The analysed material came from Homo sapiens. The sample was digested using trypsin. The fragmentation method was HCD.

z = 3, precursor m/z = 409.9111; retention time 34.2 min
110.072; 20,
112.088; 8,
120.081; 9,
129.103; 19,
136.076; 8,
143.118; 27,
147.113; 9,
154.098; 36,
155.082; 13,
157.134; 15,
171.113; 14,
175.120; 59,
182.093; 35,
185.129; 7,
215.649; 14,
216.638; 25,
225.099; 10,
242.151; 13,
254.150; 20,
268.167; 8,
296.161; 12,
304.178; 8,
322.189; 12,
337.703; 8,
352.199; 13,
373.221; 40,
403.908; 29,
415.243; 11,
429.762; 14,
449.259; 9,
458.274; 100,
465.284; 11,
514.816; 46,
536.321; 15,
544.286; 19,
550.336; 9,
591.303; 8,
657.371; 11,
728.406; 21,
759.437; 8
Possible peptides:
  QAIGIALETRR	99%
Formula: C52H94N18O16 | Monoisotopic mass: 1226.7095 Da | Precursor mass error: +1.6 ppm | Share of listed intensity explained: 73% | Protein match: 26S proteasome non-ATPase regulatory subunit 1 (PSMD1, Q99460) | Species: Homo sapiens | Precursor neutral mass: 1226.711 Da | Order not shown by the fragments: L7-E8, T9-R10
Peak labels:
110.072; 20 ?,
112.088; 8 Imm-R-NH3,
120.081; 9 ?,
129.103; 19 ?,
136.076; 8 ?,
143.118; 27 int IG-CO,
147.113; 9 ?,
154.098; 36 ?,
155.082; 13 ?,
157.134; 15 int AI-CO,
171.113; 14 int IG,
175.120; 59 y1,
182.093; 35 b2-H2O,
185.129; 7 int AI,
215.649; 14 ?,
216.638; 25 y3²⁺,
225.099; 10 ?,
242.151; 13 int AIG,
254.150; 20 ?,
268.167; 8 ?,
296.161; 12 b3-NH3,
304.178; 8 ?,
322.189; 12 ?,
337.703; 8 y5²⁺,
352.199; 13 b4-H2O,
373.221; 40 y6²⁺,
403.908; 29 p-H2O³⁺,
415.243; 11 y3-NH3,
429.762; 14 y7²⁺,
449.259; 9 ?,
458.274; 100 y8²⁺,
465.284; 11 b5-H2O,
514.816; 46 y9²⁺,
536.321; 15 b6-H2O,
544.286; 19 y4-NH3,
550.336; 9 y10²⁺,
591.303; 8 ?,
657.371; 11 y5-NH3,
728.406; 21 y6-NH3,
759.437; 8 ?